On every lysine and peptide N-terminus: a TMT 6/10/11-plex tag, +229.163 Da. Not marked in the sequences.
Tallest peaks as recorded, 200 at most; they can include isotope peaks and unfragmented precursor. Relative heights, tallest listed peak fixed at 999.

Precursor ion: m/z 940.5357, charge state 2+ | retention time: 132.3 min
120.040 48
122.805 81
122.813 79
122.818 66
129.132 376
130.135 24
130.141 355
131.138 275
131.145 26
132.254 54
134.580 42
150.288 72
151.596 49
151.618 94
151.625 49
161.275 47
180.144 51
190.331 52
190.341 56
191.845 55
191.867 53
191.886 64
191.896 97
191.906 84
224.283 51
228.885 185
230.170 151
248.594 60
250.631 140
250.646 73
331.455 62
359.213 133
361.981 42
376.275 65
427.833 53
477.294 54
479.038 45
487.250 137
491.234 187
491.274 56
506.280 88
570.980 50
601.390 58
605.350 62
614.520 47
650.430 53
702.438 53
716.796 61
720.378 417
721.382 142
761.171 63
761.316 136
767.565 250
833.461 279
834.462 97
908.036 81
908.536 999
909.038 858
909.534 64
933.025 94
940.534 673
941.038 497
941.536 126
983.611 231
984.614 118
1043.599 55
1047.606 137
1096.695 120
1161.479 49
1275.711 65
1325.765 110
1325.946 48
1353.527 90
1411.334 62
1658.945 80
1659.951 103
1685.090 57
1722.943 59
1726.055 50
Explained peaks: 908.536 = parent-CH4SO++ | 909.038 = parent-CH4SO++ 13C | 940.534 = parent++ | 941.038 = parent++ 13C | 720.378 = b(4) | 129.132 = reporter | 130.141 = reporter | 833.461 = b(5) | 131.138 = reporter | 983.611 = y(8)-CH4SO | 230.170 = intact tag | 721.382 = b(4) 13C | 1047.606 = y(8) | 359.213 = b(1) | 941.536 = parent++ 13C2 | 1096.695 = y(9)-CH4SO | 984.614 = y(8)-CH4SO 13C | 834.462 = b(5) 13C | 506.280 = b(2) | 376.275 = y(1) | 1275.711 = y(10) | 909.534 = parent-CH4SO++ 13C2 | 605.350 = b(3) | 601.390 = y(4)-CH4SO | 1043.599 = b(7) | 702.438 = y(5)-CH4SO | 131.145 = reporter | 130.135 = reporter
Putative peptide: EFVDLPIATAAM(ox)K
Chance of being right: 99%
Chemical formula: C80[13C]8H144N16[15N]2O24S | Calculated monoisotopic mass: 1879.0531 Da | Precursor error: +2.0 ppm | Cleavages seen: 7 of 12 | Neutral mass: 1879.057 Da

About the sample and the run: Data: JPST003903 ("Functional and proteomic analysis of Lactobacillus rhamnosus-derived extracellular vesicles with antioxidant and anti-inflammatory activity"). Sample from Lacticaseibacillus rhamnosus. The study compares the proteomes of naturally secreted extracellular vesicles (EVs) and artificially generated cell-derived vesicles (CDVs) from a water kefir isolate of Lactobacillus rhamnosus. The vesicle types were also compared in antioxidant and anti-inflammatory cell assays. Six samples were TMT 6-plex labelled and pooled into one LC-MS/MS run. Sample conditions: strain: BS-Pro-8 (KCTC 15876BP); material: bacterial vesicles (extracellular vesicles and cell-derived vesicles, pooled); method: TMT 6-plex, nano-LC C18, Orbitrap Exploris 480; tmt channels: extracellular vesicles and cell-derived vesicles. The sample was digested using trypsin. The method of fragmentation was HCD.